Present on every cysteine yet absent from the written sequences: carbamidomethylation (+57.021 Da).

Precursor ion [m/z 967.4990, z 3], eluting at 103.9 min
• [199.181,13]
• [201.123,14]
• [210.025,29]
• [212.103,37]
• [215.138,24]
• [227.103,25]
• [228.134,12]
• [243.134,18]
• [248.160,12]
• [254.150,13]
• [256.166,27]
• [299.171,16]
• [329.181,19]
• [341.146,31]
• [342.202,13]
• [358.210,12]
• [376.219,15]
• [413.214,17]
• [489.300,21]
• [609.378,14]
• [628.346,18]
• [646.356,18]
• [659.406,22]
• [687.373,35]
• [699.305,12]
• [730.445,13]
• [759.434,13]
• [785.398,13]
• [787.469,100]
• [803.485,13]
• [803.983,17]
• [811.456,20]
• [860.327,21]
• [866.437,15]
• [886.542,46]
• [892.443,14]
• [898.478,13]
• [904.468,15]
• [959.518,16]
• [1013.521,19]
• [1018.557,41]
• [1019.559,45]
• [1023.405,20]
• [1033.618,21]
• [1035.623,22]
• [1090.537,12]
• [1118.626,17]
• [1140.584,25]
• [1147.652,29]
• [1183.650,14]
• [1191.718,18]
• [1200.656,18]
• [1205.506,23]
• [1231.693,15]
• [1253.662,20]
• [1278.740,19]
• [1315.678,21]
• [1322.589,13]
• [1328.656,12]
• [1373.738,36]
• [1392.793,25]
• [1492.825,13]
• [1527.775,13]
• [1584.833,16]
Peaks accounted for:
y2 +TK	248.160
y3 +Q	376.219
y4 +I	489.300
y6 +GI	659.406
y7 +A	730.445
y8 +G	787.469
y9 +V	886.542
y10 +F	1033.618
y11 +N	1147.652
y13 +PE	1373.738
y13 2+	687.373
y15 +PN	1584.833
b7	646.356
b8 +L	759.434
b12	1200.656
b13 +D	1315.678
y3-H2O	358.210
y26-NH3 2+	1328.656
b7-H2O	628.346
b12-NH3	1183.650
a2	199.181
internal-VGA	228.134
internal-GAGI	299.171
internal-GSAL	329.181
internal-NPE	341.146
internal-LLD	342.202
internal-PNPENF	699.305
Peptide call: LLGFGSALLDNVDPNPENFVGAGIIQTK selected as M+1 - tentative or LLGFGSALLDNVDPN[Deamidated]PENFVGAGIIQTK - doubtful or LLGFGSALLDN[Deamidated]VDPNPENFVGAGIIQTK - doubtful
From protein: AP-2 complex subunit alpha-1 (AP2A1, O95782) | Location: 908-935 | Protein's organism: Homo sapiens | Neutral mass: 2899.475 Da (M+1 peak)

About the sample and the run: Derived from Homo sapiens. Conditions of this sample: material: lung tissue; clinical group: lung adenocarcinoma tumor; method: nanoLC-MS/MS, Q Exactive Plus, data-dependent, label-free. Proteins were subjected to digestion with trypsin. Fragmentation = HCD.